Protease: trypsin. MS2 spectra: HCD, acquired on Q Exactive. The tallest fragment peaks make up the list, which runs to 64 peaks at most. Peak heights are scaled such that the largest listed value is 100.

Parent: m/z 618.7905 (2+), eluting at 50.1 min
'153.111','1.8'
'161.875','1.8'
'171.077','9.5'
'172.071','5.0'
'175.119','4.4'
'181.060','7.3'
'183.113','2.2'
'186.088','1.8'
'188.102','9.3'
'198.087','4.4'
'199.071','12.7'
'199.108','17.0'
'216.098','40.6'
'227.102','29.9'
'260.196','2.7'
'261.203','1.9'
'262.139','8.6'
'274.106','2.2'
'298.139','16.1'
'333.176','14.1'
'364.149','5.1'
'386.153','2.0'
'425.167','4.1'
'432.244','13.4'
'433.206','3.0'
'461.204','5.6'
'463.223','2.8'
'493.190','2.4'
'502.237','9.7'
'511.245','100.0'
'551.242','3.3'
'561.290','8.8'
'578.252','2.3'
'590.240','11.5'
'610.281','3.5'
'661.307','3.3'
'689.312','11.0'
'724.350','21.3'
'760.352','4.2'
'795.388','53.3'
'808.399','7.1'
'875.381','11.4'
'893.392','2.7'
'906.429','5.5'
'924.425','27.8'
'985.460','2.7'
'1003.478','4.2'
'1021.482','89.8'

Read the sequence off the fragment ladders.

The uncharged mass of the precursor at m/z 618.7905 (2+) is 1235.566 Da.

Reading the y ions from the C-terminus, with water plus a proton (19.018) as the start:
y2 262.139: +243.121 = a mass that would fit D + K, or R + S
y3 333.176: +71.037 = A
y4 432.244: +99.068 = V
y5 561.290: +129.046 = E
y6 724.350: +163.060 = Y
y7 795.388: +71.038 = A
y8 924.425: +129.037 = E
y9 1021.482: +97.057 = P
The gap from the last y ion to the whole peptide (MH+) is 215.09, which corresponds to a mass that would fit N + T, or Q + S

Together the steps give {215.09}PEAYEVA{243.121}, with each open stretch written as its mass.

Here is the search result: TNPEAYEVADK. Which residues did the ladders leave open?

TN weighs 215.091, for the gap of 215.09.
DK weighs 243.122, for the gap of 243.121.
The peptide's calculated mass is 1235.567 Da.

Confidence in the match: 99%
Peak labels:
m/z 511.245: y9²⁺
m/z 1021.482: y9
m/z 795.388: y7
m/z 216.098: b2
m/z 227.102: internal-PE
m/z 924.425: y8
m/z 724.350: y6
m/z 199.108: internal-PE-CO
m/z 298.139: internal-PEA
m/z 333.176: y3
m/z 432.244: y4
m/z 199.071: b2-NH3
m/z 590.240: internal-PEAYE
m/z 689.312: internal-PEAYEV
m/z 502.237: y9-H2O²⁺
m/z 188.102: a2
m/z 561.290: y5
m/z 262.139: y2
m/z 461.204: internal-PEAY
m/z 364.149: internal-EAY
m/z 198.087: b2-H2O
m/z 1003.478: y9-H2O
m/z 425.167: b4-NH3
m/z 610.281: p-NH3²⁺
m/z 493.190: internal-EAYE